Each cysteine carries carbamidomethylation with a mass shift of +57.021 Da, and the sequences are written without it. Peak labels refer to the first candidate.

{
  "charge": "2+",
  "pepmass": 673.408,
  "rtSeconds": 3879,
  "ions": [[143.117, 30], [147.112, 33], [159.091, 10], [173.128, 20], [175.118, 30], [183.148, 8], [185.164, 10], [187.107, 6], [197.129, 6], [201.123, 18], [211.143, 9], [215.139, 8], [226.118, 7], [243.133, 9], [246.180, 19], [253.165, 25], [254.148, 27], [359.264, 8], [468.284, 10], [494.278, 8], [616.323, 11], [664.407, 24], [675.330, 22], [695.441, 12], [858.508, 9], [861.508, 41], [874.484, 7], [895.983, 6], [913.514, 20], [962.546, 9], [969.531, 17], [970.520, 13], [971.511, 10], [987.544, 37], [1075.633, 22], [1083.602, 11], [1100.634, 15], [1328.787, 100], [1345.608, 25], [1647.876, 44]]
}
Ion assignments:
m/z 147.11: y1
m/z 183.15: internal-PL-CO
m/z 197.13: internal-LT-H2O
m/z 211.14: internal-PL
m/z 215.14: internal-LT
m/z 243.13: internal-EL
m/z 246.18: y2
m/z 253.17: b2-H2O
m/z 254.15: b2-NH3
m/z 359.26: y3
m/z 468.28: b4-NH3
m/z 494.28: b8²⁺
m/z 664.41: precursor-H2O²⁺
m/z 695.44: b6
m/z 858.51: b7
m/z 861.51: y7
m/z 962.55: y8
m/z 969.53: b8-H2O
m/z 970.52: b8-NH3
m/z 987.54: b8
m/z 1075.63: y9
m/z 1083.60: b9-NH3
m/z 1100.63: b9
First choice: QK[Methyl]LTPLYELVK, high
Modified residues: methylation on K2 | Theoretical neutral mass: 1344.8017 Da | Bonds covered: 8 of 10 | Protein: Complement component C7 (C7, P10643) | Species: Homo sapiens

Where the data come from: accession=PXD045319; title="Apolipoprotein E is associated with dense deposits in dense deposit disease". This sample is of Homo sapiens origin. Sample details: material: laser-microdissected glomeruli (FFPE kidney biopsy); clinical group: dense deposit disease. Protease used: trypsin.